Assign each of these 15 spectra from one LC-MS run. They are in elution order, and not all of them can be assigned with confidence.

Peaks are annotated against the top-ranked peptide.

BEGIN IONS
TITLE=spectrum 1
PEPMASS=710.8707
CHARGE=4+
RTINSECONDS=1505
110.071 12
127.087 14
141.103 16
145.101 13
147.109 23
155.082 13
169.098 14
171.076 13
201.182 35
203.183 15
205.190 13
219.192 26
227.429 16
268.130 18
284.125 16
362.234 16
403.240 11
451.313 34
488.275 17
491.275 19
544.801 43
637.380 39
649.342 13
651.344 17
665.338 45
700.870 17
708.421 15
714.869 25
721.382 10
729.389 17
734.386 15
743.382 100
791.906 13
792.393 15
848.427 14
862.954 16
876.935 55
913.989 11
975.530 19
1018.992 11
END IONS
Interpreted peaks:
- int. GP-CO, 127.087
- int. PA-CO, 141.103
- int. GP, 155.082
- int. PA, 169.098
- int. P(ox)G, 171.076
- int. GPP(ox), 268.130
- int. P(ox)GP(ox), 284.125
- b1, 362.234
- y5(2+), 403.240
- y1, 451.313
- y7(2+), 488.275
- b2, 491.275
- y8(2+), 544.801
- y3, 637.380
- b4, 649.342
- b11(2+), 665.338
- y4, 708.421
- b12(2+), 714.869
- b13-H2O(2+), 734.386
- b13(2+), 743.382
- b14(2+), 791.906
- b15(2+), 848.427
- b16(2+), 876.935
- y7, 975.530
Possible sequences:
* (itraq8)-GETGPAGRP(ox)GEVGPP(ox)GP(ox)P(ox)GPAGEK(itraq8) (confidence 0.60)
Measured neutral mass: 2839.454 Da

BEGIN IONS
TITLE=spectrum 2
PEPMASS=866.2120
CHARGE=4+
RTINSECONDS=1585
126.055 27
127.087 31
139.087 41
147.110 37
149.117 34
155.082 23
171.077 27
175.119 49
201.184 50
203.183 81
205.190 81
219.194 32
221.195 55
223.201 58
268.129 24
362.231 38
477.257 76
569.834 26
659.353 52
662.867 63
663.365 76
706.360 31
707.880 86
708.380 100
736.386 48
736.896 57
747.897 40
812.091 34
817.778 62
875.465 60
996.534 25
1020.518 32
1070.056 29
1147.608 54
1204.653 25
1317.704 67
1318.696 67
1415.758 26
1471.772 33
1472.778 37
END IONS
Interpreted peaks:
- y1, 175.119
- int. P(ox)GP, 268.129
- b1, 362.231
- b2, 477.257
- b6(2+), 569.834
- y10(2+), 659.353
- b8(2+), 662.867
- b8(2+)+i, 663.365
- b5, 706.360
- y11(2+), 707.880
- y11(2+)+i, 708.380
- y12(2+), 736.386
- b10(2+), 747.897
- b13(2+), 875.465
- y9, 1204.653
- y10, 1317.704
- y10+i, 1318.696
- y12, 1471.772
- y12+i, 1472.778
Possible sequences:
* (itraq8)-GDTGAK(itraq8)GEP(ox)GPTGIQGPP(ox)GPAGEEGK(itraq8)R (confidence 0.40)
Measured neutral mass: 3460.819 Da

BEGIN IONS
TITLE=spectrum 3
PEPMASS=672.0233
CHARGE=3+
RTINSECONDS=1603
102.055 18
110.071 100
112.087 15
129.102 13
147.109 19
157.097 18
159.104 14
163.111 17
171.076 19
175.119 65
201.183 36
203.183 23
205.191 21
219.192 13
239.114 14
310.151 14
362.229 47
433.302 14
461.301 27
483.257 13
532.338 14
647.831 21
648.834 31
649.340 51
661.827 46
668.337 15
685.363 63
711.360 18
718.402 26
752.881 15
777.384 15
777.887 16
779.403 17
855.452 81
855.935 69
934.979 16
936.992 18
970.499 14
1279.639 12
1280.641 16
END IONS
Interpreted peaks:
- imm E, 102.055
- imm R-NH3, 112.087
- y1, 175.119
- b1, 362.229
- a2, 433.302
- b2, 461.301
- b3, 532.338
- y13(2+), 648.834
- y7-NH3, 668.337
- y7, 685.363
- b5, 718.402
- y16(2+), 777.384
- y16(2+)+i, 777.887
- y10, 970.499
- y13-NH3, 1279.639
- y13-NH3+i, 1280.641
Possible sequences:
* (itraq8)-GVAGEP(ox)GRDGLP(ox)GGP(ox)GLR (confidence 0.40)
Measured neutral mass: 2013.048 Da

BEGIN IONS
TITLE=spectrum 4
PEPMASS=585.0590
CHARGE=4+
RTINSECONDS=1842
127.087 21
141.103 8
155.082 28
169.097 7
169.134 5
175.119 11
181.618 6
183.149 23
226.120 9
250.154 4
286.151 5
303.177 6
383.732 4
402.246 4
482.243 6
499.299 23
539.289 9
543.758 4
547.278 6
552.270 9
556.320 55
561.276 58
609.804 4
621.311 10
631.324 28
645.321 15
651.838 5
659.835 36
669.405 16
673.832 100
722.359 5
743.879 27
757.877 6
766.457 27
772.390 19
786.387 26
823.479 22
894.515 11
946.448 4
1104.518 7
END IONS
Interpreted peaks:
- int. GP-CO, 127.087
- int. PA-CO, 141.103
- int. GP, 155.082
- int. PA, 169.097
- y1, 175.119
- int. GPA, 226.120
- y5(2+), 250.154
- y3-NH3, 286.151
- y3, 303.177
- y8(2+), 383.732
- y4, 402.246
- b6(2+), 482.243
- y5, 499.299
- y6-NH3, 539.289
- b8-H2O(2+), 552.270
- y6, 556.320
- b8(2+), 561.276
- b9(2+), 609.804
- b3, 621.311
- b10(2+), 645.321
- y7, 669.405
- b11(2+), 673.832
- b12(2+), 722.359
- y17-NH3(2+), 743.879
- b13(2+), 757.877
- y8, 766.457
- y18-NH3(2+), 772.390
- b14(2+), 786.387
- y9, 823.479
- y10, 894.515
- b6-NH3, 946.448
- b8-NH3, 1104.518
Possible sequences:
* (itraq8)-SGD(cam)RGETGPAGPAGPIGPVGAR (confidence 0.70)
Measured neutral mass: 2336.207 Da

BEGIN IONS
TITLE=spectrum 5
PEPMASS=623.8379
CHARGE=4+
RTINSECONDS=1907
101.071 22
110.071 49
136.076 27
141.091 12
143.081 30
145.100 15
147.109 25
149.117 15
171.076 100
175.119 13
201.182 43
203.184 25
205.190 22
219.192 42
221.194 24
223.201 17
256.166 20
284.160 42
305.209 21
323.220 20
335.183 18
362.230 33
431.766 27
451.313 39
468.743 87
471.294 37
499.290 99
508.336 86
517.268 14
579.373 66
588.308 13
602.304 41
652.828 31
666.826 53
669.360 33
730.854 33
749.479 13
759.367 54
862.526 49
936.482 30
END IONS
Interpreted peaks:
- imm Q, 101.071
- imm H, 110.071
- int. P(ox)G-CO, 143.081
- int. P(ox)G, 171.076
- int. GLP(ox), 284.160
- cleaved tag, 305.209
- b4(2+), 335.183
- b1, 362.230
- y6(2+), 431.766
- y1, 451.313
- b7(2+), 468.743
- a2, 471.294
- b2, 499.290
- y2, 508.336
- b8(2+), 517.268
- y3, 579.373
- b10(2+), 602.304
- b11(2+), 666.826
- b4, 669.360
- b12(2+), 730.854
- y5, 749.479
- b13(2+), 759.367
- y6, 862.526
- b7, 936.482
Possible sequences:
* (itraq8)-GHP(ox)GPP(ox)GPP(ox)GEQGLP(ox)GLAGK(itraq8) (confidence 0.70)
Measured neutral mass: 2491.322 Da

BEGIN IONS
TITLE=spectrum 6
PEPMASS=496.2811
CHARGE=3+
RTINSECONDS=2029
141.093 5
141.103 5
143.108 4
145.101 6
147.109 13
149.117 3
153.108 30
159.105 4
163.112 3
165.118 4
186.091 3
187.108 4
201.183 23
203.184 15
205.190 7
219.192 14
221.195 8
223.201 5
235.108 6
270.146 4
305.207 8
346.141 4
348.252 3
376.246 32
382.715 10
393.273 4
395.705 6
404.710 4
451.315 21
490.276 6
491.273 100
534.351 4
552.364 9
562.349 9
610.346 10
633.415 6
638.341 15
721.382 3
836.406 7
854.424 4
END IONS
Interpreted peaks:
- a1, 348.252
- b1, 376.246
- y1, 451.315
- precursor-H2O(3+), 490.276
- b2, 491.273
- y2, 534.351
- a3, 610.346
- y3, 633.415
- b3, 638.341
- b4-H2O, 721.382
- b5-H2O, 836.406
Possible sequences:
* (itraq8)-ADFTDVT(-h2o)K(itraq8) (confidence 0.35)
* (itraq8)-ADFT(-h2o)DVTK(itraq8) (confidence 0.30)
* (itraq8)-ADFTD(-h2o)VTK(itraq8) (confidence 0.15)
Measured neutral mass: 1485.821 Da

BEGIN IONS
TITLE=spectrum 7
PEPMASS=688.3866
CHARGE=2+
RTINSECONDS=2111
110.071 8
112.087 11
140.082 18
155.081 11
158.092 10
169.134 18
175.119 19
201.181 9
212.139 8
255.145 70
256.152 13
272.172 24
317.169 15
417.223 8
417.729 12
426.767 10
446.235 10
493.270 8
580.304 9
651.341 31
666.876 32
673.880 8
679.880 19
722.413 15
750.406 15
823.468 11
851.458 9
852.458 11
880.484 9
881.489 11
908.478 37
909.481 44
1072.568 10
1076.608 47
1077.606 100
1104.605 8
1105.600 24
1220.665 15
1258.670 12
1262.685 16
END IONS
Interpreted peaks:
- imm R-NH3, 112.087
- y1-NH3, 158.092
- y1, 175.119
- y2-NH3, 255.145
- y2, 272.172
- b1, 493.270
- b2, 580.304
- b3, 651.341
- precursor-NH3(2+), 679.880
- a4, 722.413
- b4, 750.406
- b5, 851.458
- a6, 880.484
- b6, 908.478
- a8, 1076.608
- b8, 1104.605
Possible sequences:
* (itraq8)-M(cam)SAVTGPVPR (confidence 0.90)
Theoretical neutral mass: 1374.7596 Da; Measured neutral mass: 1374.759 Da; Order taken from the database: P7-V8

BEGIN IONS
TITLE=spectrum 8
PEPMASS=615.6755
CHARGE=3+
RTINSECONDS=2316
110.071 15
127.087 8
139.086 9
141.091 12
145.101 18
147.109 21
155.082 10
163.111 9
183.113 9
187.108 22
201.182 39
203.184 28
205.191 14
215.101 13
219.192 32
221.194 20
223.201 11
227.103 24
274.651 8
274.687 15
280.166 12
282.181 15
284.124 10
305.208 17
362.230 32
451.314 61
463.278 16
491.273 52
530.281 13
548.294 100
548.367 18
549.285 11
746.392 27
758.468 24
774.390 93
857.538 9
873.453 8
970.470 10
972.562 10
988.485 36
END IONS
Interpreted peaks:
- int. GP-CO, 127.087
- int. GP, 155.082
- int. VD-CO, 187.108
- int. VD, 215.101
- int. PE, 227.103
- y2(2+), 274.687
- int. EGP, 284.124
- cleaved tag, 305.208
- b1, 362.230
- y1, 451.314
- a2, 463.278
- b2, 491.273
- b3-H2O, 530.281
- b3, 548.294
- y2, 548.367
- a5, 746.392
- y4, 758.468
- b5, 774.390
- y5, 857.538
- b6, 873.453
- b7-H2O, 970.470
- y6, 972.562
- b7, 988.485
Possible sequences:
* (itraq8)-GEGPEVDVN(-nh3)LPK(itraq8) (confidence 0.75)
Measured neutral mass: 1844.005 Da

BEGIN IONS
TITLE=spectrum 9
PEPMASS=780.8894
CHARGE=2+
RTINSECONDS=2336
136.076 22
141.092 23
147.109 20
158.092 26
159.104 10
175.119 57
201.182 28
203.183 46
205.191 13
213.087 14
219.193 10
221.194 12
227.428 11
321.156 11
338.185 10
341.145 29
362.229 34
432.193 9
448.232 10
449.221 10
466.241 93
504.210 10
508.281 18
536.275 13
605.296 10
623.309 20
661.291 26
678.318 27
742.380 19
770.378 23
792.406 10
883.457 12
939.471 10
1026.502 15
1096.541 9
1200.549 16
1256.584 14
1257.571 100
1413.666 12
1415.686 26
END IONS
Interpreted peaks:
- imm Y, 136.076
- y1-NH3, 158.092
- y1, 175.119
- int. PD, 213.087
- y2-NH3, 321.156
- y2, 338.185
- int. PDQ, 341.145
- b1, 362.229
- y3-NH3, 449.221
- y3, 466.241
- int. PDQY, 504.210
- a2, 508.281
- b2, 536.275
- b3-H2O, 605.296
- b3, 623.309
- y5-NH3, 661.291
- y5, 678.318
- a4, 742.380
- b4, 770.378
- b5, 883.457
Possible sequences:
* (itraq8)-GC(pam)SFLPDQYR (confidence 0.75)
Measured neutral mass: 1559.764 Da

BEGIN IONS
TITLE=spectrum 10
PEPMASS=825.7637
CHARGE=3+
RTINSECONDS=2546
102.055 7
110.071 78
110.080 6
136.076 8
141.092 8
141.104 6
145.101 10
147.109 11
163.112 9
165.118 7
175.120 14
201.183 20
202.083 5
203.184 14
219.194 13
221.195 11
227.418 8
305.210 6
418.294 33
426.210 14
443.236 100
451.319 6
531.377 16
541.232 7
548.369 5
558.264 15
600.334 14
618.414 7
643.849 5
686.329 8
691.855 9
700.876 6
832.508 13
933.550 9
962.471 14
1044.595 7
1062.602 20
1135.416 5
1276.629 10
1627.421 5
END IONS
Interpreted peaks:
- imm E, 102.055
- imm H, 110.071
- imm Y, 136.076
- y1, 175.120
- int. SN, 202.083
- b1, 418.294
- y4-NH3, 426.210
- y4, 443.236
- b2, 531.377
- y5-NH3, 541.232
- y5, 558.264
- b8(2+), 600.334
- b3, 618.414
- b9(2+), 643.849
- y6, 686.329
- b10(2+), 700.876
- b5, 832.508
- b6, 933.550
- y8, 962.471
- b7-H2O, 1044.595
- b7, 1062.602
- y11, 1276.629
Possible sequences:
* (itraq8)-LISVDTEHSNIYLQN(deam)GPNR (confidence 0.98)
Theoretical neutral mass: 2474.2708 Da; Measured neutral mass: 2474.269 Da; Order taken from the database: V4-D5, Y12-L13, G16-N18

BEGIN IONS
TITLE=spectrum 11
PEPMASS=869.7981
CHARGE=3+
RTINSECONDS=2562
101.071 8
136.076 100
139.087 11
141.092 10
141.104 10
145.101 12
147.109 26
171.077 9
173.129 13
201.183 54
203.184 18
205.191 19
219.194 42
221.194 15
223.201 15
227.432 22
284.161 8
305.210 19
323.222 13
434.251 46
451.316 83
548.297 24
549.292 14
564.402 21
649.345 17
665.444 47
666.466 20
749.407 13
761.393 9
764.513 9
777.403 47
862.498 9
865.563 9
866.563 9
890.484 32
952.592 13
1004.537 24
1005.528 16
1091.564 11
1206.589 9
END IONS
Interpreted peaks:
- imm Q, 101.071
- imm Y, 136.076
- cleaved tag, 305.210
- b1, 434.251
- y1, 451.316
- b2, 548.297
- y2, 564.402
- b3, 649.345
- y3, 665.444
- y11-NH3(2+), 749.407
- y4, 764.513
- b4, 777.403
- y5, 865.563
- y5+i, 866.563
- b5, 890.484
- y6, 952.592
- b6, 1004.537
- b7, 1091.564
- b8, 1206.589
Possible sequences:
* (itraq8)-ENTQLNSN(deam)NGYLSTVTIK(itraq8) at M+2 (confidence 0.50)
* (itraq8)-ENTQLNSNN(deam)GYLSTVTIK(itraq8) at M+2 (confidence 0.35)
Measured neutral mass: 2606.372 Da (M+2 peak)

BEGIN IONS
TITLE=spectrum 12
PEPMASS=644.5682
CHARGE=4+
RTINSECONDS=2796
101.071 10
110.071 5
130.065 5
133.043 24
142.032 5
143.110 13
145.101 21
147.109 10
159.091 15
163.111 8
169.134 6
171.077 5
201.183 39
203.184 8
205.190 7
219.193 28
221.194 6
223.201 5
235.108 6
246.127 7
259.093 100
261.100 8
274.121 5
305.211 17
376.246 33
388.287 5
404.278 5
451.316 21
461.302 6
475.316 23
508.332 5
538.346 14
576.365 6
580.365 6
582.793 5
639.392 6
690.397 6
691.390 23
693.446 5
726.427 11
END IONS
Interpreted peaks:
- imm Q, 101.071
- imm C(cam), 133.043
- cleaved tag, 305.211
- b1, 376.246
- y1, 451.316
- b2, 475.316
- y2, 538.346
- b3, 576.365
- y3, 639.392
- b4, 691.390
- y4, 726.427
Possible sequences:
* (itraq8)-AVTDC(cam)TSN(deam)FC(cam)LFQSTSK(itraq8) (confidence 0.70)
* (itraq8)-AVTDC(cam)TSNFC(cam)LFQ(deam)STSK(itraq8) (confidence 0.10)
* (itraq8)-AVTDC(cam)TSNFC(cam)LFQSTSK(itraq8) at M+1 (confidence 0.05)
Measured neutral mass: 2574.244 Da

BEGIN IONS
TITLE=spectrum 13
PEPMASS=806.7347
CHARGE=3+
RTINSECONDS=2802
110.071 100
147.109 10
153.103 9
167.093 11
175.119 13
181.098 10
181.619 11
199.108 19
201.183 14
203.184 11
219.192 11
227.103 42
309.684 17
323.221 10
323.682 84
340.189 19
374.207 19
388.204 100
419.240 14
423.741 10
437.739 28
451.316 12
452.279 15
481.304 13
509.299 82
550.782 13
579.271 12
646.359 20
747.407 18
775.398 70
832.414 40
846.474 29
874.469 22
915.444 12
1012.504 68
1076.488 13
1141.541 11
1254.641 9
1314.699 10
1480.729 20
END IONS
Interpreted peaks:
- imm H, 110.071
- y1, 175.119
- int. PE-CO, 199.108
- int. PE, 227.103
- b2(2+), 323.682
- b3(2+), 388.204
- y3, 419.240
- b4(2+), 437.739
- b1, 452.279
- b6(2+), 550.782
- y4, 579.271
- b2, 646.359
- a3, 747.407
- b3, 775.398
- a4, 846.474
- b4, 874.469
- y9, 1076.488
Possible sequences:
* (itraq8)-FH(cam)EVPELEPMGP(ox)VC(cam)PFR (confidence 0.55)
* (itraq8)-FH(cam)EVPELEPM(ox)GPVC(cam)PFR (confidence 0.05)
* (itraq8)-FH(cam)EVPELEP(ox)MGPVC(cam)PFR (confidence 0.05)
Measured neutral mass: 2417.182 Da

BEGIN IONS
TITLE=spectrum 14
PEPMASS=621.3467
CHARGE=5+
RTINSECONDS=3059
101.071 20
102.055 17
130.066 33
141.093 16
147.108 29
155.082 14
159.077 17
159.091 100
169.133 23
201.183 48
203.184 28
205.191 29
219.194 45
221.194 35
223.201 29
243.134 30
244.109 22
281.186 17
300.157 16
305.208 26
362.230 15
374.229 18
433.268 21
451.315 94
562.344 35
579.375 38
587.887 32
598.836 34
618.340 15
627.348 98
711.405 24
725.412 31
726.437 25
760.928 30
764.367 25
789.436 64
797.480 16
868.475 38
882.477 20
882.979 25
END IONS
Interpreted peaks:
- imm Q, 101.071
- imm E, 102.055
- int. GP, 155.082
- imm W, 159.091
- int. LE, 243.134
- int. GW, 244.109
- b1, 362.230
- b2, 433.268
- y1, 451.315
- y2-NH3, 562.344
- y2, 579.375
- b6(2+), 598.836
- b7-H2O(2+), 618.340
- b7(2+), 627.348
- b9(2+), 725.412
- y3, 726.437
- b10(2+), 760.928
- b5, 764.367
- b11(2+), 789.436
- y4, 797.480
- b12(2+), 882.477
- b12(2+)+i, 882.979
Possible sequences:
* (itraq8)-GATDDK(itraq8)GPVAGWINALEAFQK(itraq8) at M+2 (confidence 0.55)
* (itraq8)-GATDDK(itraq8)GPVAGWIN(deam)ALEAFQK(itraq8) at M+1 (confidence 0.45)
Protein match: Cytosolic non-specific dipeptidase (CNDP2, A0A8C2XXH2); Measured neutral mass: 3101.697 Da (M+2 peak)

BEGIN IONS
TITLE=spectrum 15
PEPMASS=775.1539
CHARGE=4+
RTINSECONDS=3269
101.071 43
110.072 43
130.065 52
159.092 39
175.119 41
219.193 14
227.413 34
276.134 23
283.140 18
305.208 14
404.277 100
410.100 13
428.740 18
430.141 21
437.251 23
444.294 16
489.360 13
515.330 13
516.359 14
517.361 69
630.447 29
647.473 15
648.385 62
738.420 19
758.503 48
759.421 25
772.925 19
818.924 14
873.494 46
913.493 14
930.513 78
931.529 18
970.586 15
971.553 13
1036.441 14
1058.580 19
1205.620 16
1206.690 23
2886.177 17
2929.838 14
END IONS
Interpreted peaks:
- imm Q, 101.071
- imm H, 110.072
- imm W, 159.092
- y1, 175.119
- int. FQ, 276.134
- int. QGP, 283.140
- b1, 404.277
- y8-NH3(2+), 428.740
- int. PGN(deam)C(cam), 430.141
- y8(2+), 437.251
- y4, 444.294
- b2, 517.361
- b3, 630.447
- y6, 648.385
- b11(2+), 738.420
- b4, 758.503
- y7-NH3, 759.421
- y8, 873.494
- y9-NH3, 913.493
- y9, 930.513
- b6, 970.586
- y10, 1058.580
- y11, 1205.620
Possible sequences:
* (itraq8)-VILQPDVHPGN(deam)C(cam)WAFQGPQGFAVVR (confidence 0.75)
* (itraq8)-VILQPDVHPGNC(cam)WAFQGPQGFAVVR at M+1 (confidence 0.10)
Measured neutral mass: 3096.586 Da

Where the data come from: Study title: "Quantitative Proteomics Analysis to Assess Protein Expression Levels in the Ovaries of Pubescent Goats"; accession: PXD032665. Organism(s): Capra hircus. Sample conditions: strain: Anhui white goat; material: ovary; itraq mix: prepubertal and pubertal ovaries. Proteins were cut into peptides with trypsin. Measured on Q Exactive HF.